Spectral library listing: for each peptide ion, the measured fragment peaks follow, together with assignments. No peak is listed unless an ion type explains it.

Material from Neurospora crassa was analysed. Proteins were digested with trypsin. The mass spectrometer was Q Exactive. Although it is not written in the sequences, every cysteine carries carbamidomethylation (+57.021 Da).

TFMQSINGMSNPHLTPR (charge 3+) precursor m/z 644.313
{101.07, 0.141} [Q immonium] {104.05, 0.237} [M immonium] {110.07, 0.113} [H immonium]
{120.08, 0.287} [F immonium] {158.09, 0.139} [y1-NH3] {175.12, 0.519} [y1]
{221.13, 1.000} [a2] {235.14, 0.342} [y4-NH3++] {249.12, 0.385} [b2]
{272.17, 0.195} [y2] {373.22, 0.187} [y3] {486.31, 0.101} [y4]
{720.42, 0.374} [y6] {921.50, 0.208} [y8] {1109.55, 0.112} [y10]
{1223.60, 0.186} [y11]
Assignment confidence: very high